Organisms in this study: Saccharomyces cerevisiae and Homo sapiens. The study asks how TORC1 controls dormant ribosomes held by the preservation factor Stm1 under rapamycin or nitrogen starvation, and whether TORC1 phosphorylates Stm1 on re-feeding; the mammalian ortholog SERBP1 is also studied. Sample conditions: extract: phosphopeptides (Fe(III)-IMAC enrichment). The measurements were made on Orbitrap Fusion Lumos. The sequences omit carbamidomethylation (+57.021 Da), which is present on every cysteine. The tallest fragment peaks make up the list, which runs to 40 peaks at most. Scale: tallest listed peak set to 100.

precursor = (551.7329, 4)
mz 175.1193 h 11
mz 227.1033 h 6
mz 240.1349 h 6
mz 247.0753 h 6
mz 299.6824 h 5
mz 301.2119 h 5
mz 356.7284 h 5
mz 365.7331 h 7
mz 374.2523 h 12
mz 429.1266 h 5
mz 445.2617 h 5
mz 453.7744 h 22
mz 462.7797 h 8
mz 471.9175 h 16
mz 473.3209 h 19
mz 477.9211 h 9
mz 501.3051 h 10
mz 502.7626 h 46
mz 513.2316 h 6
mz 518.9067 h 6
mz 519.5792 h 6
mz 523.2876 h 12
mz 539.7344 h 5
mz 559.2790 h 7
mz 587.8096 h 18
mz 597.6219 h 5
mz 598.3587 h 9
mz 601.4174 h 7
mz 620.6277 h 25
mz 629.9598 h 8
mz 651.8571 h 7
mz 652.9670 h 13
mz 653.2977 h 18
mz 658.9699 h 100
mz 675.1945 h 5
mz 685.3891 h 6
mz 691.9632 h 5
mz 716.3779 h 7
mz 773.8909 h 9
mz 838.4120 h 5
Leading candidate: MDS[Phospho]DEDEKEGEEEKVAKR (very strong)
Modified residues: phosphorylation on S3
Elemental formula: C84H139N24O41PS
Measured neutral mass: 2202.902 Da
Residues whose order the peaks leave open: M1-D2, G10-E12, A16-K17
Fragment ions:
mz 175.1193 h 11 id y1
mz 227.1033 h 6 id n/a
mz 240.1349 h 6 id n/a
mz 247.0753 h 6 id b2
mz 299.6824 h 5 id n/a
mz 301.2119 h 5 id y5 2+
mz 356.7284 h 5 id y6-H2O 2+
mz 365.7331 h 7 id y6 2+
mz 374.2523 h 12 id y3
mz 429.1266 h 5 id n/a
mz 445.2617 h 5 id n/a
mz 453.7744 h 22 id n/a
mz 462.7797 h 8 id n/a
mz 471.9175 h 16 id n/a
mz 473.3209 h 19 id y4
mz 477.9211 h 9 id y12 3+
mz 501.3051 h 10 id n/a
mz 502.7626 h 46 id n/a
mz 513.2316 h 6 id n/a
mz 518.9067 h 6 id n/a
mz 519.5792 h 6 id n/a
mz 523.2876 h 12 id y9 2+
mz 539.7344 h 5 id n/a
mz 559.2790 h 7 id y14 3+
mz 587.8096 h 18 id y10 2+
mz 597.6219 h 5 id y15 3+
mz 598.3587 h 9 id n/a
mz 601.4174 h 7 id y5
mz 620.6277 h 25 id n/a
mz 629.9598 h 8 id n/a
mz 651.8571 h 7 id y11 2+
mz 652.9670 h 13 id n/a
mz 653.2977 h 18 id n/a
mz 658.9699 h 100 id n/a
mz 675.1945 h 5 id b6-H3PO4
mz 685.3891 h 6 id n/a
mz 691.9632 h 5 id n/a
mz 716.3779 h 7 id y12 2+
mz 773.8909 h 9 id y13 2+
mz 838.4120 h 5 id y14 2+